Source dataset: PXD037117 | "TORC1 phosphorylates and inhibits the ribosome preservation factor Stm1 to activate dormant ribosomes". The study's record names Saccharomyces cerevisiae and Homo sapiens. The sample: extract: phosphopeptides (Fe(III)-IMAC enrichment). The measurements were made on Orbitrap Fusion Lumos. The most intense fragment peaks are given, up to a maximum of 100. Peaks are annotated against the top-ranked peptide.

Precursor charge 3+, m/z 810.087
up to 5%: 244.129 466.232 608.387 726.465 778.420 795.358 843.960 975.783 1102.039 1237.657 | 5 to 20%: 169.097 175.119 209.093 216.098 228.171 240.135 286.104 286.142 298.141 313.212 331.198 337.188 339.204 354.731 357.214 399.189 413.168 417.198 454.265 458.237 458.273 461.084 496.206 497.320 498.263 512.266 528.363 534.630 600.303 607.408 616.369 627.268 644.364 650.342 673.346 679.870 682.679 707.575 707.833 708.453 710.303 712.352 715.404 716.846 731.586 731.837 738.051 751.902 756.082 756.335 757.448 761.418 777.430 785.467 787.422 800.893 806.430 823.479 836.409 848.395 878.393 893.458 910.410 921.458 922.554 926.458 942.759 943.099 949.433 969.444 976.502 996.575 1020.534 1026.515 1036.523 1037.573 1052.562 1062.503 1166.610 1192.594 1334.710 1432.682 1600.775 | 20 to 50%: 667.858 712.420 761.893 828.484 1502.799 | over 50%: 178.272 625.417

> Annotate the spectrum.
y4+ 528.363
y5+ 625.417
y5++ 313.212
y6+ 806.430
y7+ 921.458
y8+ 1020.534
y12+ 1432.682
y12++ 716.846
y14+ 1600.775
y14++ 800.893
y15++ 836.409
y19++ 1036.523
b2+ 228.171
b3+ 357.214
b6+ 644.364
b7+ 757.448
b8+ 828.484
b10+ 996.575
y5-NH3+ 608.387
y6-H3PO4+ 708.453
y6-H3PO4++ 354.731
y7-H3PO4+ 823.479
y8-H3PO4+ 922.554
y9-H3PO4+ 1037.573
y10-H3PO4+ 1166.610
y11-H3PO4+ 1237.657
y12-H3PO4+ 1334.710
y12-H3PO4++ 667.858
y14-H3PO4+ 1502.799
y14-H3PO4++ 751.902
y15-H3PO4++ 787.422
y16-H3PO4++ 843.960
b3-H2O+ 339.204
b9-H2O++ 454.265
a6+ 616.369
parent-H3PO4+++ 777.430
internal AP 169.097
internal APA 240.135
internal PAE 298.141
internal APAP 337.188
internal PAED 413.168
internal ESSI 417.198
internal PAPAE 466.232
internal PAEDVD 627.268

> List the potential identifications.
VKESSIIAPAPAEDVDT[Phospho]PPRKK (high)